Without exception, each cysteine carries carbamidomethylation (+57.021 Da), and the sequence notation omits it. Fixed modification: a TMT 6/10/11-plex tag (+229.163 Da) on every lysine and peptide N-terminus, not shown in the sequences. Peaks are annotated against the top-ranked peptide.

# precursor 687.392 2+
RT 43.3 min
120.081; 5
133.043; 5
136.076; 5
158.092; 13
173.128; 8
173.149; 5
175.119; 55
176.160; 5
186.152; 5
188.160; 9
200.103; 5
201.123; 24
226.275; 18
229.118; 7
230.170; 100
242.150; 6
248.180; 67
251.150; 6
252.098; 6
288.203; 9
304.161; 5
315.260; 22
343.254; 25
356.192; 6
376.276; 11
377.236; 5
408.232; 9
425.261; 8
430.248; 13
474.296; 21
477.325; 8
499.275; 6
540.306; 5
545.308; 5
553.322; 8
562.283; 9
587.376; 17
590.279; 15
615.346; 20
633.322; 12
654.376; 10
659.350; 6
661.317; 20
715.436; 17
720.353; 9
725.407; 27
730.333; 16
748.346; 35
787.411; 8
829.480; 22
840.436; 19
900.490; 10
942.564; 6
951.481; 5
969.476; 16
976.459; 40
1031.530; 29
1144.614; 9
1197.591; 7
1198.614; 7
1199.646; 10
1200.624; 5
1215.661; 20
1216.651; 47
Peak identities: 158.092 [y1-NH3]; 175.119 [y1]; 230.170 [intact tag]; 304.161 [y2]; 315.260 [a1]; 343.254 [b1]; 356.192 [int LQN]; 474.296 [b2]; 545.308 [y4]; 587.376 [b3]; 659.350 [y5]; 715.436 [b4]; 787.411 [y6]; 829.480 [b5]; 900.490 [y7]; 942.564 [b6]; 1031.530 [y8]
Best match: IMLQNLQER
Confidence in the match: 0.99
Lower-ranked matches: none found
Mods: only the fixed ones
Calculated mass: 1372.7700 Da
Explained intensity: 37%
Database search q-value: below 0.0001
Source protein: MAP7 domain-containing protein 3 (MAP7D3, Q8IWC1)
Position in protein: 700-708
Measured neutral mass: 1372.769 Da
Residues whose order the peaks leave open: none

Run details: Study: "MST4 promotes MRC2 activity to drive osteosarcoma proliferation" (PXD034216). Sample: Homo sapiens. Recorded for this sample: strain: SaOS-2; material: osteosarcoma cells; tmt mix: MST4 overexpression and empty vector control, three replicates each. The enzyme used for digestion was trypsin. Precursors were fragmented using HCD; instrument: Orbitrap Fusion.